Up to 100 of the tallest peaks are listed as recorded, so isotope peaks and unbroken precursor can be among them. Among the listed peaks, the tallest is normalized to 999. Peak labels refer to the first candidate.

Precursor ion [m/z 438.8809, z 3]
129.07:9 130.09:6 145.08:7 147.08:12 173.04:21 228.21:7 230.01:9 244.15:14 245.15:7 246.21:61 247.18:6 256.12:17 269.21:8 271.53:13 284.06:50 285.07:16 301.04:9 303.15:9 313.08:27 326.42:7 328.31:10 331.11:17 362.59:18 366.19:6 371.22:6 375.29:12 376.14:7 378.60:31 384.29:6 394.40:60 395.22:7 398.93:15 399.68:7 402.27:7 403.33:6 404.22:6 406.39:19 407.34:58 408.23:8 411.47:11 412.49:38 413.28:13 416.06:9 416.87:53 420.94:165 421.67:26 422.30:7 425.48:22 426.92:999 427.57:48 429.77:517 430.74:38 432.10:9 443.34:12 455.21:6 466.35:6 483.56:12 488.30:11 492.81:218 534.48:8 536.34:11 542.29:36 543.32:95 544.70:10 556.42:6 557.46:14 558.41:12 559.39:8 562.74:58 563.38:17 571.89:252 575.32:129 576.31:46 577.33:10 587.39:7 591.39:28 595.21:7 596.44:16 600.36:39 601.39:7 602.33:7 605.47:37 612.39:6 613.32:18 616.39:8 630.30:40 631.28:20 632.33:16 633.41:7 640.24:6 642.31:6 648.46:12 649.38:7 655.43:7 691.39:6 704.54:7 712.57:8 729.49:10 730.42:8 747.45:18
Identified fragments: 542.29 = y(5), 492.81 = y(9)^2, 543.32 = y(10)^2 +T, 571.89 = y(11)^2 +G, 600.36 = y(12)^2 +G, 173.04 = b(2) +DG, 591.39 = y(12)-18^2, 313.08 = b(4)-18, 421.67 = b(9)-18^2
Leading candidate: DGGTVETISNHGK
Reliability: high
Modifications: none
Precursor mass error: -0.2 ppm
Explained intensity: 19%
Bonds covered: 5 of 12
From protein: Putative multiple sugar transport system ATP-binding protein (SAMN02745229_00830, A0A1M5V1Z8)
Location: 216-228
Observed mass: 1313.621 Da

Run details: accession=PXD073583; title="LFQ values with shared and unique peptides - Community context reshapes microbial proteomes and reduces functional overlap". Sample conditions: medium: YCFA medium. Protein digestion was performed with trypsin. Fragmentation type: CID. MS2 resolution: low (0.5 m/z tolerance).